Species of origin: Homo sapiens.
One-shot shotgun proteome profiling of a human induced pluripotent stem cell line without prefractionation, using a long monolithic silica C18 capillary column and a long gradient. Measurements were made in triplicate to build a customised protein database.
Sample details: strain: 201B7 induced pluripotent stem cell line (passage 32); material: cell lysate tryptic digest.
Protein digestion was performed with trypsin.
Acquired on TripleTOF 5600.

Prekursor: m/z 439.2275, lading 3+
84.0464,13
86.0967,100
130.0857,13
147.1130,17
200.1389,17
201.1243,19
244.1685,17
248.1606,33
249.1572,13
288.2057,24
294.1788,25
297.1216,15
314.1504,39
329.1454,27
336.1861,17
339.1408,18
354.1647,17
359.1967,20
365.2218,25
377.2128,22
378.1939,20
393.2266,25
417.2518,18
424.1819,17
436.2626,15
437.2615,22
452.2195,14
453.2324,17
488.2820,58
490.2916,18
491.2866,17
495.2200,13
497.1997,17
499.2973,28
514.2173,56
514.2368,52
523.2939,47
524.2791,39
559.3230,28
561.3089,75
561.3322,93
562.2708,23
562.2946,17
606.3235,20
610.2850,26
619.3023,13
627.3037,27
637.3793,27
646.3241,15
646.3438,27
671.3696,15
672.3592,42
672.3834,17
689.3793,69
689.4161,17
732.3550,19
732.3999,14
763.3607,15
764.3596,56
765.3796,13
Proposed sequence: NAQEALQAIETK
Reliability: 99%
Modifications: none
Error: -13.1 ppm
Bonds covered: 8 of 11
Source protein: Exportin-T (XPOT, O43592)
Organism: Homo sapiens
Order taken from the database: N1-Q3, I9-E10
Assignments:
84.0464,13 = ?
86.0967,100 = imm L/I
130.0857,13 = y1-NH3
147.1130,17 = y1
200.1389,17 = ?
201.1243,19 = ?
244.1685,17 = ?
248.1606,33 = y2
249.1572,13 = ?
288.2057,24 = ?
294.1788,25 = ?
297.1216,15 = b3-NH3
314.1504,39 = b3
329.1454,27 = internal AQE
336.1861,17 = y6-H2O^2
339.1408,18 = ?
354.1647,17 = ?
359.1967,20 = y3-H2O
365.2218,25 = ?
377.2128,22 = ?
378.1939,20 = ?
393.2266,25 = y7-NH3^2
417.2518,18 = ?
424.1819,17 = ?
436.2626,15 = ?
437.2615,22 = y8^2
452.2195,14 = ?
453.2324,17 = ?
488.2820,58 = ?
490.2916,18 = y4
491.2866,17 = ?
495.2200,13 = ?
497.1997,17 = b5-NH3
499.2973,28 = ?
514.2173,56 = b5
514.2368,52 = ?
523.2939,47 = ?
524.2791,39 = ?
559.3230,28 = ?
561.3089,75 = ?
561.3322,93 = y5
562.2708,23 = ?
562.2946,17 = ?
606.3235,20 = ?
610.2850,26 = b6-NH3
619.3023,13 = ?
627.3037,27 = b6
637.3793,27 = ?
646.3241,15 = ?
646.3438,27 = ?
671.3696,15 = y6-H2O
672.3592,42 = y6-NH3
672.3834,17 = ?
689.3793,69 = y6
689.4161,17 = ?
732.3550,19 = ?
732.3999,14 = ?
763.3607,15 = ?
764.3596,56 = ?
765.3796,13 = ?